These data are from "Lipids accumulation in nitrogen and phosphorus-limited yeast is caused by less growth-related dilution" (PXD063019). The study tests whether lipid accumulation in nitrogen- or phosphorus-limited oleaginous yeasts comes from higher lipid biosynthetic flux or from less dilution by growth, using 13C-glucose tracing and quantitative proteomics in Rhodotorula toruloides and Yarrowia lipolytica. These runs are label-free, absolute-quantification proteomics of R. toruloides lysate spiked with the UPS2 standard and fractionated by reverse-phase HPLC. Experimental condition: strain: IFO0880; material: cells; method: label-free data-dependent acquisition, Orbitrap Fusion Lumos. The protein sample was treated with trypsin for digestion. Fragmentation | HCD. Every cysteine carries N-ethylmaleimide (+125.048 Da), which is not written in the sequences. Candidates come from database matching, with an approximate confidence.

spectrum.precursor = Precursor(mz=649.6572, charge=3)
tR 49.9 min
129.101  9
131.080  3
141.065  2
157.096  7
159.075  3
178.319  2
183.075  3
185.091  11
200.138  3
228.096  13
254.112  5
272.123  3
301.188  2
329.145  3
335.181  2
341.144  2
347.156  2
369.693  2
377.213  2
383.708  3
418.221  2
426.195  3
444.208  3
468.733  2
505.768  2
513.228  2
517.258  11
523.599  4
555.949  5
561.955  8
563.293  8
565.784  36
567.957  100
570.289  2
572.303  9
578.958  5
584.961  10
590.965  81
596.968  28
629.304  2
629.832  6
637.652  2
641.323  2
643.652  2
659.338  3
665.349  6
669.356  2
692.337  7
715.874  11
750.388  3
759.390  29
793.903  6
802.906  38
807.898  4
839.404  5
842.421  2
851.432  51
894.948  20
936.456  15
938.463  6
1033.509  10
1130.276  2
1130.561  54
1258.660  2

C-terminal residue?
R (arginine).

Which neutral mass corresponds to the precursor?
1945.950 Da = 3 × (m/z − 1.00728).

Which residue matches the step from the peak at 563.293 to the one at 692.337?
gap=129.044; residue=glutamate (E); residue mass=129.043

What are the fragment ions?
y(3) at 377.213 | y(4) at 563.293 | y(5) at 692.337 | y(6) at 839.404 | y(7) at 936.456 | y(7)++ at 468.733 | y(8) at 1033.509 | y(8)++ at 517.258 | y(9) at 1130.561 | y(9)++ at 565.784 | y(10) at 1258.660 | y(10)++ at 629.832 | y(11)++ at 665.349 | y(12)++ at 715.874 | y(13)++ at 759.390 | y(14)++ at 802.906 | y(15)++ at 851.432 | y(15)+++ at 567.957 | y(16)++ at 894.948 | y(16)+++ at 596.968 | y(17)++ at 938.463 | b(2) at 159.075 | y(13)-H2O++ at 750.388 | y(14)-H2O++ at 793.903 | y(15)-H2O++ at 842.421 | b(2)-H2O at 141.065 | b(3)-H2O at 228.096 | a(2) at 131.080 | p-H2O+++ at 643.652 | int. SP-CO at 157.096 | int. SP at 185.091 | int. AK at 200.138 | int. SSP-H2O at 254.112 | int. SSP at 272.123 | int. TAK at 301.188 | int. SSTA at 347.156 | int. PSSTA at 444.208 | int. PSSTAK at 572.303

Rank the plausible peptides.
ASSPSSTAKPPPFEWTTR
Conf.: 0.99